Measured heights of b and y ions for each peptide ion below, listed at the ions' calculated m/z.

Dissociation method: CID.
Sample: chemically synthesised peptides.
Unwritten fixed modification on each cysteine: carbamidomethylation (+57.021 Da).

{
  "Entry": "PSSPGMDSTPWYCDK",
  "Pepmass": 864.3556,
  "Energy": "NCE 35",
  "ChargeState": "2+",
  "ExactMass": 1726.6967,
  "x": [262.1397, 272.1241, 369.1768, 422.1704, 426.1983, 557.2388, 585.2337, 586.2399, 651.7601, 672.2657, 728.7972, 759.2978, 771.3130, 772.3132, 815.8292, 868.3658, 969.4135, 1056.4456, 1143.4775, 1171.4724, 1302.5129, 1306.5409, 1359.5344, 1456.5872, 1466.5715, 1543.6191, 1581.5985, 1630.6512],
  "y": [2, 3, 97, 11, 1, 3, 17, 3, 2, 21, 66, 2, 6, 60, 2, 12, 13, 36, 4, 24, 12, 9, 100, 44, 2, 6, 5, 1],
  "annotation": ["y2", "b3", "b4", "y3", "b5", "b6", "y4", "y9^2", "y10^2", "b7", "y12^2", "b8", "y5", "y13^2", "y14^2", "y6", "y7", "y8", "b11", "y9", "y10", "b12", "y11", "y12", "b13", "y13", "b14", "y14"]
}

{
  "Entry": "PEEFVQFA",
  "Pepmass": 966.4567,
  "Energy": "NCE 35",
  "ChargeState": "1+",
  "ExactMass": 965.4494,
  "x": [356.1452, 365.1819, 464.2504, 503.2137, 602.2820, 611.3188, 730.3406, 740.3614, 869.4039, 877.4091],
  "y": [12, 2, 1, 23, 40, 5, 62, 3, 1, 100],
  "annotation": ["b3", "y3", "y4", "b4", "b5", "y5", "b6", "y6", "y7", "b7"]
}

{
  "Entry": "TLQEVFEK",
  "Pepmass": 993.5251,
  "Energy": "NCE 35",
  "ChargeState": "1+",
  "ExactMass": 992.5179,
  "x": [343.1976, 423.2238, 472.2402, 522.2922, 571.3086, 651.3348, 718.3770, 779.3934, 847.4196, 892.4775],
  "y": [11, 100, 53, 73, 37, 49, 39, 53, 57, 5],
  "annotation": ["b3", "y3", "b4", "y4", "b5", "y5", "b6", "y6", "b7", "y7"]
}

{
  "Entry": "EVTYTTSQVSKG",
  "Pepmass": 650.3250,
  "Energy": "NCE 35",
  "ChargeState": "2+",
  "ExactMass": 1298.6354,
  "x": [204.1343, 229.1183, 291.1663, 330.1660, 390.2347, 485.7456, 493.2293, 518.2933, 536.2695, 585.8037, 594.2770, 605.3253, 612.8090, 695.3246, 706.3730, 782.3567, 807.4207, 910.4153, 970.4840, 1009.4836, 1071.5317, 1096.5157],
  "y": [11, 8, 33, 8, 21, 8, 8, 17, 30, 8, 31, 42, 68, 12, 54, 4, 100, 14, 36, 48, 67, 45],
  "annotation": ["y2", "b2", "y3", "b3", "y4", "y9^2", "b4", "y5", "y10^2", "y11^2", "b5", "y6", "b11^2", "b6", "y7", "b7", "y8", "b8", "y9", "b9", "y10", "b10"]
}

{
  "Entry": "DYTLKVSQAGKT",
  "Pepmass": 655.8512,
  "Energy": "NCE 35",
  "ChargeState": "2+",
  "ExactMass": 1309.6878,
  "x": [248.1605, 279.0975, 296.1585, 305.1819, 345.6927, 360.7000, 376.2191, 380.1452, 409.7402, 466.2822, 468.2453, 493.2293, 503.7638, 504.2776, 516.8060, 532.2745, 591.3097, 596.3220, 598.3377, 621.3243, 690.3781, 720.3926, 807.4247, 818.4730, 931.5571, 935.4833, 1006.5204, 1032.6047, 1063.5419, 1191.6368],
  "y": [8, 19, 1, 10, 1, 1, 15, 43, 10, 13, 3, 18, 3, 8, 72, 8, 77, 41, 100, 19, 75, 57, 22, 76, 39, 32, 39, 20, 54, 6],
  "annotation": ["y2", "b2", "y6^2", "y3", "y7^2", "b6^2", "y4", "b3", "y8^2", "y9^2", "b8^2", "b4", "b9^2", "y5", "y10^2", "b10^2", "y6", "b11^2", "y11^2", "b5", "y7", "b6", "b7", "y8", "y9", "b8", "b9", "y10", "b10", "b11"]
}

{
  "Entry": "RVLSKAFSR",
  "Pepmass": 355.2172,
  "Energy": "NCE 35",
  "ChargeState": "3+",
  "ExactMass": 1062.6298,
  "x": [128.5920, 175.1190, 205.1133, 228.6501, 240.6319, 256.1768, 262.1510, 292.6976, 304.6794, 328.2161, 369.2609, 401.7503, 409.2194, 454.2716, 456.2929, 480.2565, 584.3879, 608.3515],
  "y": [2, 10, 2, 3, 18, 7, 42, 3, 8, 32, 23, 3, 80, 7, 55, 100, 32, 2],
  "annotation": ["b2^2", "y1", "y3^2", "b4^2", "y4^2", "b2", "y2", "b5^2", "y5^2", "b6^2", "b3", "b7^2", "y3", "y8^2", "b4", "y4", "b5", "y5"]
}

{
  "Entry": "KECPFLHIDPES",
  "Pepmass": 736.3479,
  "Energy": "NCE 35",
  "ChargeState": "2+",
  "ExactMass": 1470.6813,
  "x": [332.1452, 418.1755, 447.1722, 456.7234, 513.2655, 560.2562, 570.7789, 619.3054, 662.2966, 683.8267, 697.3151, 775.3807, 810.3992, 912.4396, 1025.5237, 1054.5204, 1140.5507, 1214.5510, 1343.5936],
  "y": [38, 3, 10, 4, 1, 2, 18, 3, 3, 41, 23, 19, 4, 14, 31, 11, 100, 5, 5],
  "annotation": ["y3", "b3", "y4", "b7^2", "b8^2", "y5", "b9^2", "b10^2", "b5", "b11^2", "y6", "b6", "y7", "b7", "b8", "y9", "b9", "y10", "y11"]
}

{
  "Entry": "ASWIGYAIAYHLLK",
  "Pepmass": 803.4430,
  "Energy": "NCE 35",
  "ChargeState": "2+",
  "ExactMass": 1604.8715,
  "x": [260.1969, 345.1557, 373.2809, 458.2398, 510.3398, 515.2612, 546.3160, 574.8268, 617.3062, 631.3688, 673.4032, 678.3246, 724.4084, 730.3903, 744.4403, 749.3617, 767.9245, 857.5244, 862.4457, 928.5615, 933.4828, 1091.6248, 1096.5463, 1148.6462, 1233.6051, 1261.7303, 1346.6892, 1459.7732],
  "y": [2, 8, 4, 5, 17, 3, 2, 5, 2, 10, 29, 5, 23, 1, 44, 8, 5, 37, 6, 45, 5, 31, 5, 100, 8, 15, 8, 13],
  "annotation": ["y2", "b3", "y3", "b4", "y4", "b5", "y9^2", "y10^2", "b11^2", "y11^2", "y5", "b6", "y12^2", "b13^2", "y6", "b7", "y13^2", "y7", "b8", "y8", "b9", "y9", "b10", "y10", "b11", "y11", "b12", "b13"]
}

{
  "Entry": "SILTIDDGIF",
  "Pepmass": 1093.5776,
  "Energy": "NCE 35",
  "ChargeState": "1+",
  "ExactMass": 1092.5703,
  "x": [528.3392, 566.2457, 643.3661, 679.3297, 758.3931, 780.3774, 815.4146, 893.4615, 928.4986],
  "y": [11, 6, 4, 15, 15, 19, 36, 21, 100],
  "annotation": ["b5", "y5", "b6", "y6", "b7", "y7", "b8", "y8", "b9"]
}

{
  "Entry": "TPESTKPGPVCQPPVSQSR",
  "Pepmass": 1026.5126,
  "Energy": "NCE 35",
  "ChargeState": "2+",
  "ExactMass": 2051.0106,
  "x": [328.1503, 415.1823, 477.2416, 516.2300, 644.3250, 673.3628, 704.8537, 768.9012, 770.4155, 798.3992, 862.9410, 898.4741, 927.4623, 975.9887, 994.5204, 1058.5048, 1254.6260, 1282.6096, 1311.6473, 1408.7002, 1536.7952, 1575.7836, 1724.8749],
  "y": [1, 2, 2, 2, 11, 2, 6, 6, 22, 1, 17, 3, 7, 3, 4, 6, 6, 8, 5, 100, 2, 2, 1],
  "annotation": ["b3", "b4", "y4", "b5", "b6", "y6", "y13^2", "y14^2", "y7", "b8", "y16^2", "y8", "y17^2", "y18^2", "b10", "y9", "y11", "b12", "y12", "y13", "y14", "b15", "y16"]
}

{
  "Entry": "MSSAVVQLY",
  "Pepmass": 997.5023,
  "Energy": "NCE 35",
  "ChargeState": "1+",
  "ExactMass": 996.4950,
  "x": [423.2238, 476.2173, 522.2922, 575.2858, 621.3607, 692.3978, 703.3444, 779.4298, 816.4284],
  "y": [4, 8, 8, 16, 2, 2, 22, 3, 100],
  "annotation": ["y3", "b5", "y4", "b6", "y5", "y6", "b7", "y7", "b8"]
}

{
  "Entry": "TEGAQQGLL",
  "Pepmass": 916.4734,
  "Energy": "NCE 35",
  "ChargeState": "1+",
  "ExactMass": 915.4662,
  "x": [288.1190, 359.1561, 430.2660, 487.2147, 558.3246, 615.2733, 629.3617, 672.2947, 686.3832, 785.3788, 815.4258],
  "y": [2, 2, 10, 9, 11, 19, 3, 10, 13, 100, 2],
  "annotation": ["b3", "b4", "y4", "b5", "y5", "b6", "y6", "b7", "y7", "b8", "y8"]
}

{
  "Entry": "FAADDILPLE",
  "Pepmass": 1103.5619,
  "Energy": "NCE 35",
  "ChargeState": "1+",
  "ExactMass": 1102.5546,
  "x": [358.1973, 405.1768, 471.2813, 520.2038, 633.2878, 746.3719, 814.4193, 843.4247, 885.4564, 956.4935],
  "y": [4, 6, 14, 5, 8, 100, 3, 14, 8, 53],
  "annotation": ["y3", "b4", "y4", "b5", "b6", "b7", "y7", "b8", "y8", "y9"]
}